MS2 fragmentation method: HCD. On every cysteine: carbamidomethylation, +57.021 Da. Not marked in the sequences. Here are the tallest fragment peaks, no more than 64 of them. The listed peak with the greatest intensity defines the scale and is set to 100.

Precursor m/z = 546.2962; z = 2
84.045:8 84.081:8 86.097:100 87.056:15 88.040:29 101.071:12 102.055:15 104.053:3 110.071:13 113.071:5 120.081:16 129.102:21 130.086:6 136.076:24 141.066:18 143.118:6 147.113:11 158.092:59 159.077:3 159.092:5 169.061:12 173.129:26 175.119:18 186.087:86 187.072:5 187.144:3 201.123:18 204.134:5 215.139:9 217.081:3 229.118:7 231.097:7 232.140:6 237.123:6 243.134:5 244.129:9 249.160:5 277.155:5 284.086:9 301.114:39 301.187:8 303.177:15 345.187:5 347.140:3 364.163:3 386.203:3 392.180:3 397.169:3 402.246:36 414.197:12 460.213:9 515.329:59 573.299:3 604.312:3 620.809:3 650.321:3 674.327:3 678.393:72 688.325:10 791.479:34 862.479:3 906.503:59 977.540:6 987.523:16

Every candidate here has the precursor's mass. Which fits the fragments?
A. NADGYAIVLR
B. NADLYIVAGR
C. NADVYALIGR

Select B (NADLYIVAGR). Looking at matched b and y ions, we get 6 for A, 12 for B and 7 for C.

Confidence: confident
Assigned peaks: 86.097 is immonium L/I, 87.056 is a1, 88.040 is immonium D, 136.076 is immonium Y, 158.092 is a2, 159.077 is internal-AD-CO, 169.061 is b2-NH3, 175.119 is y1, 186.087 is b2, 187.072 is internal-AD, 201.123 is internal-DL-CO, 229.118 is internal-DL, 232.140 is y2, 249.160 is internal-LY-CO, 277.155 is internal-LY, 284.086 is b3-NH3, 301.114 is b3, 303.177 is y3, 386.203 is a4, 392.180 is internal-DLY, 397.169 is b4-NH3, 402.246 is y4, 414.197 is b4, 515.329 is y5, 678.393 is y6, 791.479 is y7, 906.503 is y8, 977.540 is y9